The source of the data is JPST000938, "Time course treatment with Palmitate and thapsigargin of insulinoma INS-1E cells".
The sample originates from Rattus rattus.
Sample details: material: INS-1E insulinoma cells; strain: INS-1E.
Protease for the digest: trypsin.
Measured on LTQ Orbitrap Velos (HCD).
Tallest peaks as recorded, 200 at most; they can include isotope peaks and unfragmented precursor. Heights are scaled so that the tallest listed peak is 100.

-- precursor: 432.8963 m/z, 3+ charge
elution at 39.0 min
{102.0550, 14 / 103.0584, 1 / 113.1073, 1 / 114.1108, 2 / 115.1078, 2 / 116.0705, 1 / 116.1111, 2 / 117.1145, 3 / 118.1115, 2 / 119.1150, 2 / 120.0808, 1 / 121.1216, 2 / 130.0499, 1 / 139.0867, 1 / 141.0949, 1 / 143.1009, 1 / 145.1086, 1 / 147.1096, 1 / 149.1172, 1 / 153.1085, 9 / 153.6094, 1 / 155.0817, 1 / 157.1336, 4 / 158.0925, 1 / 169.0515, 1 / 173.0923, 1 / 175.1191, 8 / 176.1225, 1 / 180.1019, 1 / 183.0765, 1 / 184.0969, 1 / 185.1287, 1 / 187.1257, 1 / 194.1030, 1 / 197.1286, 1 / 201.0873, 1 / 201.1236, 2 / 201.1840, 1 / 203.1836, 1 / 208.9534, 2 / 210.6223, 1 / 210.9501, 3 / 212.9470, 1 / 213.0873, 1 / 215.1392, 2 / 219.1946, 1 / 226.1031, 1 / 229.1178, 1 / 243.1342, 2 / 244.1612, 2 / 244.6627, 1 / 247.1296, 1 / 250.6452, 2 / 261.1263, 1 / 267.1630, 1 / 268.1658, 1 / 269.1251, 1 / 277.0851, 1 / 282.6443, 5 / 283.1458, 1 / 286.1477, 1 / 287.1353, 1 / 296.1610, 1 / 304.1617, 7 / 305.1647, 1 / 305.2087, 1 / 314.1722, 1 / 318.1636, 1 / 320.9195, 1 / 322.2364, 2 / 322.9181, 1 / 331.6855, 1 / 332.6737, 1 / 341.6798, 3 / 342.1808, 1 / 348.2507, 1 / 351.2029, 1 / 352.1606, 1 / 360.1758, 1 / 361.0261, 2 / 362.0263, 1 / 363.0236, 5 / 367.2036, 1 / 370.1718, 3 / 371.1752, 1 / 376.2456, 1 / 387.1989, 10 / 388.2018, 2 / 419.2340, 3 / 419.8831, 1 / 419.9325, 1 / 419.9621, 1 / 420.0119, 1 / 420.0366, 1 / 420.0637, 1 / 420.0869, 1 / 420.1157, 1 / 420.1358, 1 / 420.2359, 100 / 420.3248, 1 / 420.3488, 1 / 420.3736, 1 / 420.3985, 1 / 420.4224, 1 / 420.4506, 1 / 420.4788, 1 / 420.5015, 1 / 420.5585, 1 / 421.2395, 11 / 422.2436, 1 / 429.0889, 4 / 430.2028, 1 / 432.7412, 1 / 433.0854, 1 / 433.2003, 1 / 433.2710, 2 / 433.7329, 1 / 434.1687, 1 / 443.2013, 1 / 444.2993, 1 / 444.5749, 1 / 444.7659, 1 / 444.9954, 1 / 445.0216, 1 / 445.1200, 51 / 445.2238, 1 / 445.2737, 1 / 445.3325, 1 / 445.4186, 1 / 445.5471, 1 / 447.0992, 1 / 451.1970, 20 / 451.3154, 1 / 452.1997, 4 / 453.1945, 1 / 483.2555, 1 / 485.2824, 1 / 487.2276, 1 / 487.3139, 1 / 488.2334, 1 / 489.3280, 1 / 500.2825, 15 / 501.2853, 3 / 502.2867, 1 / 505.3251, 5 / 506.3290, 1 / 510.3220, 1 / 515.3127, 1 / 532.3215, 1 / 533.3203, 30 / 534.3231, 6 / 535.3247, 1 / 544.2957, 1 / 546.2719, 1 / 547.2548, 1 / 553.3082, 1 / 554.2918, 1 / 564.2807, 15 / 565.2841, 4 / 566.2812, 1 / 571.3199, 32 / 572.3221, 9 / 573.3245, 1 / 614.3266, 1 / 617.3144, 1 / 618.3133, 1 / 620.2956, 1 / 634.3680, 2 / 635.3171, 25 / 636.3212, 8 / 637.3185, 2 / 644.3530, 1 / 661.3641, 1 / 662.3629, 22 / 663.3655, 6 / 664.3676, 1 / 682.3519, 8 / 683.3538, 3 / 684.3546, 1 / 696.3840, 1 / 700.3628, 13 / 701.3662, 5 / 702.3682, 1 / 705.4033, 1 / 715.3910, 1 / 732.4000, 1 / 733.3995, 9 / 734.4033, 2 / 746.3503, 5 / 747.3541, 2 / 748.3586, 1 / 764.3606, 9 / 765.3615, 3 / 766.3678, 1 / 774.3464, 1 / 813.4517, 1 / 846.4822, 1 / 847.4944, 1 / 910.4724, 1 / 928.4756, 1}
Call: [+304.2054]-DIEALM[+15.9949]ER
Reliability: almost certain, 99%
Modifications: an iTRAQ 8-plex tag on the N-terminus and oxidation on M6
Intensity explained: 73%
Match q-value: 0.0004
Protein: RCG31441 (Sesn2, A0A8I5Y865)
Protein positions: 257-264
Order not fixed by the main ion series: none
Marked peaks:
102.0550  imm E
103.0584  imm E+i
113.1073  reporter ion
114.1108  reporter ion
115.1078  reporter ion
116.1111  reporter ion
117.1145  reporter ion
118.1115  reporter ion
119.1150  reporter ion
121.1216  reporter ion
157.1336  int AL-CO
158.0925  y1-NH3
173.0923  int EA-CO
175.1191  y1
176.1225  y1+i
183.0765  int EA-H2O
185.1287  int AL
194.1030  y3-CH4SO^2
201.0873  int EA
215.1392  int IE-CO
226.1031  y3^2
243.1342  int IE
250.6452  y4-CH4SO^2
261.1263  int LM[+15.9949]
277.0851  int M[+15.9949]E
282.6443  y4^2
283.1458  y4^2+i
286.1477  y2-H2O
287.1353  y2-NH3
296.1610  int IEA-H2O
304.1617  y2
305.1647  y2+i
305.2087  tag ion
314.1722  int IEA
318.1636  y5^2
387.1989  y3-CH4SO
388.2018  y3-CH4SO+i
420.2359  b1
451.1970  y3
452.1997  y3+i
500.2825  y4-CH4SO
501.2853  y4-CH4SO+i
502.2867  y4-CH4SO+2i
505.3251  a2
506.3290  a2+i
515.3127  b2-H2O
533.3203  b2
534.3231  b2+i
535.3247  b2+2i
546.2719  y4-H2O
547.2548  y4-NH3
564.2807  y4
565.2841  y4+i
566.2812  y4+2i
571.3199  y5-CH4SO
572.3221  y5-CH4SO+i
573.3245  y5-CH4SO+2i
634.3680  a3
635.3171  y5
636.3212  y5+i
637.3185  y5+2i
644.3530  b3-H2O
662.3629  b3
663.3655  b3+i
664.3676  b3+2i
700.3628  y6-CH4SO
701.3662  y6-CH4SO+i
702.3682  y6-CH4SO+2i
705.4033  a4
715.3910  b4-H2O
733.3995  b4
734.4033  b4+i
746.3503  y6-H2O
747.3541  y6-H2O+i
748.3586  y6-H2O+2i
764.3606  y6
765.3615  y6+i
766.3678  y6+2i
813.4517  y7-CH4SO
846.4822  b5
847.4944  b5+i